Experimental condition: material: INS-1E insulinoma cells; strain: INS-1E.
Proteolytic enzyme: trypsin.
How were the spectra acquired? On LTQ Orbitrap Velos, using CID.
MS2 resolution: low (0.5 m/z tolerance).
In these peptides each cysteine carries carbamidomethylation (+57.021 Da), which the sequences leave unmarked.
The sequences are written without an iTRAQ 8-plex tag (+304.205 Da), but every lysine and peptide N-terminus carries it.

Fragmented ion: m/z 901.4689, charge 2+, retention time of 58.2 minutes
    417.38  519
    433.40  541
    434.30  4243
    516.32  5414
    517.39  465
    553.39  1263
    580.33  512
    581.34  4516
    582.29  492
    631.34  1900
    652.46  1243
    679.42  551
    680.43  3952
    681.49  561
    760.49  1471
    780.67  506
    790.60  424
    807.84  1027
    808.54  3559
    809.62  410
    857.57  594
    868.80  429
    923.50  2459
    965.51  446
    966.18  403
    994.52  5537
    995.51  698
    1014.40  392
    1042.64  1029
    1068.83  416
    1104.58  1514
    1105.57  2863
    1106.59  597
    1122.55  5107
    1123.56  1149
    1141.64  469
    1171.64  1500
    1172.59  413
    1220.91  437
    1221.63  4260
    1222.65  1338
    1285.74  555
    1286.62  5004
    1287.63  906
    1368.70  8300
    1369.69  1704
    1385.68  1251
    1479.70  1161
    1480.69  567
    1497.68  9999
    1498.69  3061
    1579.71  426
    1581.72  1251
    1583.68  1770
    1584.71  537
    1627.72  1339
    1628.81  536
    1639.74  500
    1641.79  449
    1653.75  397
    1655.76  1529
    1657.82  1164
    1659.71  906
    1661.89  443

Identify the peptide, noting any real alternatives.
  EFVQAYEDVLER - secure, 99%

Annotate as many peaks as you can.
y(3)+ at 417.38, y(4)+ at 516.32, y(5)+ at 631.34, y(6)+ at 760.49, y(7)+ at 923.50, y(8)+ at 994.52, y(9)+ at 1122.55, y(10)+ at 1221.63, y(11)+ at 1368.70, b(1)+ at 434.30, b(2)+ at 581.34, b(3)+ at 680.43, b(4)+ at 808.54, b(6)+ at 1042.64, b(7)+ at 1171.64, b(8)+ at 1286.62, b(9)+ at 1385.68, b(11)+ at 1627.72, y(9)-H2O+ at 1104.58, y(9)-NH3+ at 1105.57, b(4)-H2O+ at 790.60, a(2)+ at 553.39, a(3)+ at 652.46, y(4)+ 13C at 517.39, b(2)+ 13C at 582.29, b(3)+ 13C at 681.49, b(4)+ 13C at 809.62, y(8)+ 13C at 995.51, y(9)-NH3+ 13C at 1106.59, y(9)+ 13C at 1123.56, b(7)+ 13C at 1172.59, y(10)+ 13C at 1222.65, b(8)+ 13C at 1287.63, y(11)+ 13C at 1369.69, b(11)+ 13C at 1628.81

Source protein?
Microtubule-actin crosslinking factor 1 (Macf1, A0A8I6AAP8, Rattus norvegicus), residues 18 to 29.

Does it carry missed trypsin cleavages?
Count: 0.